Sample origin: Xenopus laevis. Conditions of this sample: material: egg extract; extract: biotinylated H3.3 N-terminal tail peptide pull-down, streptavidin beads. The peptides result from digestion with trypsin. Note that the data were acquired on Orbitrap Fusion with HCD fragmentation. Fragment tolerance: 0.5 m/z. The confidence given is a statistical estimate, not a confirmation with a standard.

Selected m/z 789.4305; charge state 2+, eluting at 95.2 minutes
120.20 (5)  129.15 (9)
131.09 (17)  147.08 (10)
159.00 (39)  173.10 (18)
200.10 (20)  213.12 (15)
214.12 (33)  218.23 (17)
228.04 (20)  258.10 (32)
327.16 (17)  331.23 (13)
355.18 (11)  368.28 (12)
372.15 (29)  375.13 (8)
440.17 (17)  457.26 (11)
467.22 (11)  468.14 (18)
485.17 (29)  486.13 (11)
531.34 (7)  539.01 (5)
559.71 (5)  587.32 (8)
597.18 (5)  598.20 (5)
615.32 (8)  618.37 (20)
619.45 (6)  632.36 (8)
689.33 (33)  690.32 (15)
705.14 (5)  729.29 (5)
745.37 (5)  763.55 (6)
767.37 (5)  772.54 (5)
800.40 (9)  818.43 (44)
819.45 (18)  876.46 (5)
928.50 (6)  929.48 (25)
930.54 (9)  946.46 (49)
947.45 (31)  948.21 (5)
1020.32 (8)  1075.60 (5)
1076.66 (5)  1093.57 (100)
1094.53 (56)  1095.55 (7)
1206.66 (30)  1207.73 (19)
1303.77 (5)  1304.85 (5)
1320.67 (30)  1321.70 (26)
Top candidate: SAVNLFQEASSLLAK
Confidence: 99%
Lower-ranked matches: nothing close
Precursor error: +0.2 ppm
Bonds covered: 12 of 14
Measured neutral mass: 1576.846 Da
Stretches of unproven order: S1-A2, S11-L12
Peak annotations:
120.20: F immonium
129.15: y1-H2O
131.09: a2
147.08: y1
159.00: b2
200.10: y2-H2O
218.23: y2
258.10: b3
331.23: y3
355.18: b4-NH3
372.15: b4
457.26: a5
467.22: b5-H2O
468.14: b5-NH3
485.17: b5
486.13: b5 isotope
531.34: y5
615.32: b6-NH3
618.37: y6
619.45: y6 isotope
632.36: b6
689.33: y7
690.32: y7 isotope
800.40: y8-H2O
818.43: y8
819.45: y8 isotope
928.50: y9-H2O
929.48: y9-NH3
930.54: y9-NH3 isotope
946.46: y9
947.45: y9 isotope
1075.60: y10-H2O
1076.66: y10-NH3
1093.57: y10
1094.53: y10 isotope
1206.66: y11
1207.73: y11 isotope
1303.77: y12-NH3
1304.85: y12-NH3 isotope
1320.67: y12
1321.70: y12 isotope